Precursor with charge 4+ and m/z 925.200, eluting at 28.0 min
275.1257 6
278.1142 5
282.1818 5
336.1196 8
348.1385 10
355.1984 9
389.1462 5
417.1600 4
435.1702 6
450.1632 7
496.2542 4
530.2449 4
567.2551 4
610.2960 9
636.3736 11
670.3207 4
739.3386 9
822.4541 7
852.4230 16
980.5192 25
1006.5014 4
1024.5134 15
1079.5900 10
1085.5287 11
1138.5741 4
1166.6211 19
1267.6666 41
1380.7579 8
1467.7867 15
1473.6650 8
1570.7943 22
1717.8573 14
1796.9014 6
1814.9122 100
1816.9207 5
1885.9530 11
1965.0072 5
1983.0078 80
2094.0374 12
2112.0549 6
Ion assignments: 496.25 is y4 | 610.30 is y5 +N | 739.34 is y6 +E | 852.42 is y7 +L | 980.52 is y8 +K | 1079.59 is y9 +V | 1166.62 is y10 +S | 1267.67 is y11 +T | 1380.76 is y12 +I | 1467.79 is y13 +S | 1570.79 is y14 +C | 1717.86 is y15 +F | 1814.91 is y16 +P | 1885.95 is y17 +A | 1983.01 is y18 +P | 2112.05 is y19 +E | 336.12 is b3 +DGY | 450.16 is b4 +N | 1085.53 is b10 | 1473.67 is b13 +WSD | 1796.90 is y16-H2O | 1965.01 is y18-H2O | 2094.04 is y19-H2O | 278.11 is internal YN | 282.18 is internal PLA | 348.14 is internal PFC | 355.20 is internal PEK | 389.15 is internal WSD | 435.17 is internal PFCS | 636.37 is internal PEKPLA | 670.32 is internal PLAWSD
Peptide matches: {"DGYNPEKPLAWSDLEPAPFCSITSVKLENGTYR": "high"}
Modified residues: none
Formula: C166H249N41O53S
Calculated mass: 3696.7770 Da
Measured neutral mass: 3696.771 Da
Order not shown by the fragments: D1-Y3, P5-A10, W11-D13, G30-R33

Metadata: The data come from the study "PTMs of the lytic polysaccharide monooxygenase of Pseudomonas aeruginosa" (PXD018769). The analysed material came from Pseudomonas aeruginosa. The sample: material: purified CbpD protein. Proteolysis: trypsin. Data acquired on Q Exactive.